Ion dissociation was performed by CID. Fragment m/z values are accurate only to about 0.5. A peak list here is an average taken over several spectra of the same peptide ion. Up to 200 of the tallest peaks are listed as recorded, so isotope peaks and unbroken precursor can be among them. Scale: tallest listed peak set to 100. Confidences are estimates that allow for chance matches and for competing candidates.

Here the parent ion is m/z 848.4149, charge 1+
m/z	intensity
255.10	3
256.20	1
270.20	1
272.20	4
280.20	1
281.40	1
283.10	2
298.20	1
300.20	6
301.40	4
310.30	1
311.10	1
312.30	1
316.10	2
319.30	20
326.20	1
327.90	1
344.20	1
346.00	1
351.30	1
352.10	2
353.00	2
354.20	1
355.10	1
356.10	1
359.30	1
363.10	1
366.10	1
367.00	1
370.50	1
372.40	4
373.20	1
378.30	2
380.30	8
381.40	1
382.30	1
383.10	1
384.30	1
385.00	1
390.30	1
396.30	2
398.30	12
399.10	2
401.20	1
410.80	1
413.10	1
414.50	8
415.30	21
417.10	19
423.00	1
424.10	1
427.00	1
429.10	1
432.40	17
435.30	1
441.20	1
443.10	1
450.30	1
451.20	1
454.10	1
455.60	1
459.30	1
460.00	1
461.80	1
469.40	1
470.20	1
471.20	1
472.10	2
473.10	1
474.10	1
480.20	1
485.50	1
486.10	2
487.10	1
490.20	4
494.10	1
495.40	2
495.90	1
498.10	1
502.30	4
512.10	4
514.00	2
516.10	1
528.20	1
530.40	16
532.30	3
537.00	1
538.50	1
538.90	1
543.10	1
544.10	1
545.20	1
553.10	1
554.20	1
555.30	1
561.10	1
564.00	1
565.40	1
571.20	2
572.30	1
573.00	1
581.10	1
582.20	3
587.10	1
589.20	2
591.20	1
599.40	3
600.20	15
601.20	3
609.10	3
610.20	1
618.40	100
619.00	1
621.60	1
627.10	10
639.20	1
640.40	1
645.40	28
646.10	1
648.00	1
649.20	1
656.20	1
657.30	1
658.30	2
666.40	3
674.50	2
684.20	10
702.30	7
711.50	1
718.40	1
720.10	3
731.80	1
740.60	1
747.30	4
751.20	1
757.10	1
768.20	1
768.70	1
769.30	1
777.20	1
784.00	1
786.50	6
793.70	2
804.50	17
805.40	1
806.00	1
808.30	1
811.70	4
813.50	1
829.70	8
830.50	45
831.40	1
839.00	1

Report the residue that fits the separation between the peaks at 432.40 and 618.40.
Observed difference: 186.00. Matching residue: tryptophan (W). Residue mass: 186.08.

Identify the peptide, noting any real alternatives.
TEWLDGK, firm

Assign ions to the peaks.
618.40 -> y5 | 830.50 -> precursor-H2O | 645.40 -> b5 | 415.30 -> y4-NH3 | 319.30 -> y3 | 417.10 -> b3 | 432.40 -> y4 | 530.40 -> b4 | 684.20 -> b6-H2O

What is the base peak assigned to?
m/z 618.40 is y5: the last 5 residues (WLDGK), charge 1+.

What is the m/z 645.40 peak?
m/z 645.40 is assigned as b5, that is, the first 5 residues (TEWLD), charge 1+.

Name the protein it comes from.
Peptidyl-prolyl cis-trans isomerase A-like 4F (PPIAL4F, P0DN26), residues 119 to 125 (shared; other genes: 7).